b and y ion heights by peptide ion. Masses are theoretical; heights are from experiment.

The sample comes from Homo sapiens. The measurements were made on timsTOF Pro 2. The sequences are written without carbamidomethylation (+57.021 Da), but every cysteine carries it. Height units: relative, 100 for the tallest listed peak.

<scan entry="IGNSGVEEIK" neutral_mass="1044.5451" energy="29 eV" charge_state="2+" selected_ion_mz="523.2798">
<mz>260.197 285.156 372.188 389.239 429.209 518.282 528.278 617.350 674.372 761.404 786.363 875.447 899.447 932.468</mz>
<h>66 48 41 24 56 69 42 22 100 74 29 61 13 96</h>
<ion>"y2" "b3" "b4" "y3" "b5" "y4" "b6" "y5" "y6" "y7" "b8" "y8" "b9" "y9"</ion>
</scan>

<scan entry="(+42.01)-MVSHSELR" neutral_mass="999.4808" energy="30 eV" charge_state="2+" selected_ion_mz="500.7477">
<mz>273.127 288.203 360.159 417.246 497.218 504.278 584.250 641.337 713.292 728.369 827.437</mz>
<h>12 51 7 8 7 66 11 57 8 100 15</h>
<ion>"b2" "y2" "b3" "y3" "b4" "y4" "b5" "y5" "b6" "y6" "y7"</ion>
</scan>

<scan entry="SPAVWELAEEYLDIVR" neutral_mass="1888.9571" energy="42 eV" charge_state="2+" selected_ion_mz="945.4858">
<mz>256.129 541.277 615.382 783.404 1107.568</mz>
<h>77 100 26 67 59</h>
<ion>"b3" "b5" "y5" "b7" "y9"</ion>
</scan>

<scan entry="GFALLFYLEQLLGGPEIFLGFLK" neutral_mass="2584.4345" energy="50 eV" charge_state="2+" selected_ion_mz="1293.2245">
<mz>260.197 276.134 389.218 407.265 464.287 502.302 577.371 649.371 724.439 812.434 837.523 925.518 966.566 1054.561 1063.619 1120.640 1177.662 1182.619 1290.746 1295.703 1403.830 1408.787 1465.809</mz>
<h>44 43 47 56 90 42 42 22 100 47 23 21 10 22 44 46 41 21 29 13 23 12 9</h>
<ion>"y2" "b3" "b4" "y3" "y4" "b5" "y5" "b6" "y6" "b7" "y7" "b8" "y8" "b9" "y9" "y10" "y11" "b10" "y12" "b11" "y13" "b12" "b13"</ion>
</scan>

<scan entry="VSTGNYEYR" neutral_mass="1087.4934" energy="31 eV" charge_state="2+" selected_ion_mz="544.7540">
<mz>338.182 345.177 467.225 744.331 801.353 902.400 989.432</mz>
<h>100 16 31 48 84 15 51</h>
<ion>"y2" "b4" "y3" "y5" "y6" "y7" "y8"</ion>
</scan>

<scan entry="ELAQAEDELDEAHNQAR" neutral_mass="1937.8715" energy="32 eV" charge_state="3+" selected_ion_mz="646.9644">
<mz>243.134 374.215 488.258 527.257 591.779 625.316 649.292 713.813 749.332 825.396</mz>
<h>41 31 16 72 100 14 52 59 28 26</h>
<ion>"b2" "y3" "y4" "y9++" "y10++" "y5" "y11++" "y12++" "y13++" "y7"</ion>
</scan>

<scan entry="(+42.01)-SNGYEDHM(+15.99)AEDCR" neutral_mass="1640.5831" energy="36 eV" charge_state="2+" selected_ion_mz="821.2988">
<mz>301.114 335.150 450.177 464.178 797.292 1049.378</mz>
<h>31 33 25 12 100 15</h>
<ion>"b3" "y2" "y3" "b4" "y6" "y8"</ion>
</scan>

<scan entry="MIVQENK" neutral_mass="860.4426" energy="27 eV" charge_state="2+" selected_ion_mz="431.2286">
<mz>245.132 261.156 344.200 390.198 472.259 518.257 601.301 617.325 730.409</mz>
<h>16 30 6 61 18 43 21 100 42</h>
<ion>"b2" "y2" "b3" "y3" "b4" "y4" "b5" "y5" "y6"</ion>
</scan>

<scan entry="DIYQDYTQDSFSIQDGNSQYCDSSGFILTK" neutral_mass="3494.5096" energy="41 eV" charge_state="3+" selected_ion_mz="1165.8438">
<mz>248.160 361.245 392.182 798.330 810.372 896.396 1060.484 1127.540</mz>
<h>19 100 48 19 42 90 83 19</h>
<ion>"y2" "y3" "b3" "b6" "y14++" "y16++" "y19++" "y10"</ion>
</scan>